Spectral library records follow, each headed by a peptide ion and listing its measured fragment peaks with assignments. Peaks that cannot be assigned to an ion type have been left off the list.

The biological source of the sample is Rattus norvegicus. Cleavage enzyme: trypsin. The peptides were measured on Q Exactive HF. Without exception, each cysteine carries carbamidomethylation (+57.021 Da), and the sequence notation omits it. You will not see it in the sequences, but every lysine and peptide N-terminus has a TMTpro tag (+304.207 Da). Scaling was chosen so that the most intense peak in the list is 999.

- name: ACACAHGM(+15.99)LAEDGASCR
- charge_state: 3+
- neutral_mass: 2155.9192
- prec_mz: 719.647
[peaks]
110.071 | 766 (immonium H); 112.087 | 43 (immonium R-NH3); 175.119 | 209 (y1+); 181.108 | 67 (internal AH-CO);
195.088 | 41 (internal HG); 209.103 | 35 (internal AH); 248.070 | 42 (internal SC); 305.214 | 87 (intact tag);
318.123 | 61 (y2-NH3+); 376.251 | 83 (b1+); 533.214 | 33 (y5-NH3+); 536.282 | 125 (b2+);
550.240 | 745 (y5+); 607.318 | 190 (b3+); 665.267 | 230 (y6+); 682.314 | 70 (b10++);
739.354 | 110 (a4+); 767.350 | 423 (b4+); 794.309 | 219 (y7+); 810.392 | 108 (a5+);
838.386 | 744 (b5+); 865.346 | 504 (y8+); 947.450 | 417 (a6+); 975.448 | 234 (b6+);
978.430 | 393 (y9+); 1032.466 | 533 (b7+); 1061.467 | 304 (y10-CH4SO+); 1115.504 | 303 (b8-CH4SO+);
1118.490 | 999 (y11-CH4SO+); 1179.501 | 317 (b8+); 1182.490 | 205 (y11+); 1228.591 | 165 (b9-CH4SO+);
1255.546 | 382 (y12-CH4SO+); 1319.546 | 115 (y12+); 1326.593 | 63 (y13-CH4SO+); 1543.696 | 103 (b12-CH4SO+);
1557.651 | 46 (y15-CH4SO+); 1717.684 | 90 (y16-CH4SO+); 2156.922 | 418 (parent+)
Assignment confidence: confident, 99%

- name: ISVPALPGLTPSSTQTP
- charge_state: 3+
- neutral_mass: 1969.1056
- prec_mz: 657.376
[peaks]
116.070 | 599 (y1+); 199.107 | 105 (y2-H2O+); 217.118 | 155 (y2+); 268.165 | 147 (internal VPA);
305.214 | 117 (intact tag); 328.150 | 48 (y3-NH3+); 369.213 | 126 (internal PGLT); 390.303 | 129 (a1+);
418.298 | 828 (b1+); 487.319 | 56 (b2-H2O+); 501.230 | 88 (internal PSSTQ); 505.330 | 280 (b2+);
576.403 | 111 (a3+); 586.388 | 359 (b3-H2O+); 602.278 | 98 (y6-H2O+); 604.399 | 980 (b3+);
699.331 | 78 (y7-H2O+); 701.451 | 122 (b4+); 744.494 | 68 (a5+); 772.488 | 999 (b5+);
857.577 | 109 (a6+); 885.572 | 581 (b6+); 970.483 | 62 (y10-H2O+); 1067.536 | 43 (y11-H2O+)
Assignment confidence: confident, 99%

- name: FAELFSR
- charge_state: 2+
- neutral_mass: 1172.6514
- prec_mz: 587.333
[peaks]
112.087 | 39 (immonium R-NH3); 120.081 | 222 (immonium F); 158.092 | 62 (y1-NH3+); 175.119 | 214 (y1+);
245.124 | 80 (y2-NH3+); 262.151 | 39 (y2+); 305.215 | 54 (intact tag); 314.171 | 31 (internal AEL);
392.193 | 49 (y3-NH3+); 409.220 | 30 (y3+); 424.288 | 25 (a1+); 452.283 | 57 (b1+);
505.277 | 22 (y4-NH3+); 522.303 | 168 (y4+); 523.321 | 66 (b2+); 624.368 | 27 (a3+);
651.346 | 30 (y5+); 652.363 | 303 (b3+); 722.383 | 76 (y6+); 737.451 | 28 (a4+);
765.447 | 216 (b4+); 912.516 | 49 (b5+); 1173.658 | 999 (parent+)
Assignment confidence: confident, 99%

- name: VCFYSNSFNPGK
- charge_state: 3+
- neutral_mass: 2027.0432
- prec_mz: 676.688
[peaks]
120.081 | 455 (immonium F); 136.076 | 402 (immonium Y); 155.081 | 12 (internal PG); 174.087 | 16 (internal SN-CO);
184.071 | 28 (internal SN-H2O); 202.082 | 75 (internal SN); 207.113 | 47 (internal SF-CO); 217.097 | 24 (internal SF-H2O);
235.107 | 18 (internal SF); 251.101 | 19 (internal YS); 262.118 | 23 (internal FN); 271.103 | 55 (internal SNS-H2O);
289.114 | 27 (internal SNS); 305.214 | 71 (intact tag); 331.140 | 13 (internal NSF-H2O); 349.150 | 14 (internal NSF);
376.287 | 35 (a1+); 404.282 | 177 (b1+); 451.319 | 142 (y1+); 508.341 | 305 (y2+);
536.318 | 16 (a2+); 564.313 | 314 (b2+); 587.383 | 18 (y3-H2O+); 605.393 | 999 (y3+);
683.386 | 117 (a3+); 711.381 | 611 (b3+); 719.430 | 262 (y4+); 846.449 | 110 (a4+);
866.505 | 21 (y5+); 874.444 | 341 (b4+); 933.482 | 21 (a5+); 943.465 | 72 (b5-H2O+);
961.476 | 202 (b5+); 1047.525 | 17 (a6+); 1057.505 | 20 (b6-H2O+); 1075.518 | 90 (b6+);
1134.555 | 26 (a7+); 1144.540 | 199 (b7-H2O+); 1162.550 | 149 (b7+); 1281.626 | 15 (a8+);
1309.619 | 16 (b8+); 1423.659 | 20 (b9+)
Assignment confidence: confident, 99%

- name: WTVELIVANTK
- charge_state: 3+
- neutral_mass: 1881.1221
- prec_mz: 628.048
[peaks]
143.118 | 23 (internal VA-CO); 159.092 | 113 (immonium W); 171.113 | 21 (internal VA); 185.165 | 19 (internal IV-CO);
186.087 | 14 (internal AN); 199.180 | 18 (internal LI-CO); 201.123 | 18 (internal TV); 213.160 | 19 (internal IV);
215.139 | 11 (internal EL-CO); 216.098 | 18 (internal NT); 227.175 | 13 (internal LI); 229.118 | 24 (internal VE);
243.134 | 17 (internal EL); 305.214 | 57 (intact tag); 324.704 | 30 (y3-H2O++); 360.222 | 11 (y4-H2O++);
451.320 | 275 (y1+); 491.294 | 71 (b1+); 534.357 | 25 (y2-H2O+); 552.367 | 126 (y2+);
574.330 | 43 (b2-H2O+); 592.341 | 142 (b2+); 648.400 | 35 (y3-H2O+); 649.385 | 93 (y3-NH3+);
666.411 | 208 (y3+); 673.399 | 84 (b3-H2O+); 691.410 | 231 (b3+); 719.437 | 33 (y4-H2O+);
720.421 | 99 (y4-NH3+); 737.448 | 196 (y4+); 792.457 | 34 (a4+); 818.507 | 18 (y5-H2O+);
820.452 | 999 (b4+); 836.516 | 89 (y5+); 905.542 | 44 (a5+); 933.536 | 772 (b5+);
1018.624 | 11 (a6+); 1046.620 | 164 (b6+); 1145.689 | 18 (b7+)
Assignment confidence: confident, 99%